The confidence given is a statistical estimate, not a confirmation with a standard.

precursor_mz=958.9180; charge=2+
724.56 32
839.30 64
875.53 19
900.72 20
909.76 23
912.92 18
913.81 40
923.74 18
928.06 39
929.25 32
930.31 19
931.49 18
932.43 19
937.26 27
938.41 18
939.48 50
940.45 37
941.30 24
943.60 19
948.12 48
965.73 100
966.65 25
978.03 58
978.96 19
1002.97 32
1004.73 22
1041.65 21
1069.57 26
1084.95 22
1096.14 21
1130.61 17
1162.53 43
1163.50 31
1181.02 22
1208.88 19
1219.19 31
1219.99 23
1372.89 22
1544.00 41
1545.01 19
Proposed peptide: LGWTSPSFQGFGDYPEE
P(correct): 90%
Formula: C89H117N19O29; Theoretical neutral mass: 1915.8265 Da; Intensity explained: 15%; Protein match: Thylakoid lumenal 17.9 kDa protein, chloroplastic (SELMODRAFT_405808, D8QZS1); Taxon: Selaginella moellendorffii; Observed mass: 1915.821 Da; Order not fixed by the main ion series: L1-S5, P6-F8, G10-F11, G12-Y14, P15-E17
Annotation: 913.81 -> y8+; 1004.73 -> b9+; 1041.65 -> y9+; 1208.88 -> b11+; 1372.89 -> y12+; 1544.00 -> b14+; 1545.01 -> b14+ M+1

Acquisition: The specimen is from Selaginella moellendorffii. Sample conditions: run type: fraction series; material: green tissue; extract: native protein extract, size exclusion chromatography; fraction: SEC fraction 26. The digesting enzyme was trypsin. What were the spectra measured on? Orbitrap Fusion Lumos. Expect fragment mass errors of up to 0.5 m/z.